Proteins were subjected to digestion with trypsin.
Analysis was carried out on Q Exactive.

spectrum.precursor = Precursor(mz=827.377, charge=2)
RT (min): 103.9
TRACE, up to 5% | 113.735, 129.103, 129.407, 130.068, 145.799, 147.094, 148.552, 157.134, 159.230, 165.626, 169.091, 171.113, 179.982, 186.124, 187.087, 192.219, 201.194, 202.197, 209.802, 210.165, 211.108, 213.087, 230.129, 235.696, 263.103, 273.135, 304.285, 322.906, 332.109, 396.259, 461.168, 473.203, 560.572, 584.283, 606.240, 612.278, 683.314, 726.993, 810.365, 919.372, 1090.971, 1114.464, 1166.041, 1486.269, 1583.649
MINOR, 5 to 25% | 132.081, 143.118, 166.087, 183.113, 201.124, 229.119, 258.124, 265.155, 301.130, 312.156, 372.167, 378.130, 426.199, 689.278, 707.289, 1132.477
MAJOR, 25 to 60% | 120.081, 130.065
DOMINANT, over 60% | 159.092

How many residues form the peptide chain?
Residues: 14.

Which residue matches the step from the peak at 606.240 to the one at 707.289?
A gap of 101.049 fits threonine (T), residue mass 101.048.

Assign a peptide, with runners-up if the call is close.
EVFDDTPDVNWAVF (99%)

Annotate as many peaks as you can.
m/z 159.09: imm. W
m/z 120.08: imm. F
m/z 201.12: a(2)
m/z 166.09: y(1)
m/z 426.20: int. PDVN
m/z 265.16: y(2)
m/z 143.12: int. AV-28
m/z 229.12: b(2)
m/z 372.17: int. NWA
m/z 312.16: int. PDV
m/z 378.13: int. FDD
m/z 301.13: int. NW
m/z 707.29: b(6)
m/z 1132.48: b(10)
m/z 258.12: int. WA
m/z 689.28: b(6)-18
m/z 332.11: int. DDT
m/z 273.14: int. NW-28
m/z 263.10: int. FD
m/z 171.11: int. AV
m/z 213.09: int. PD
m/z 211.11: b(2)-18
m/z 612.28: int. PDVNW
m/z 919.37: b(8)
m/z 473.20: b(4)-18
m/z 683.31: int. PDVNWA
m/z 1114.46: b(10)-18
m/z 606.24: b(5)
m/z 230.13: int. WA-28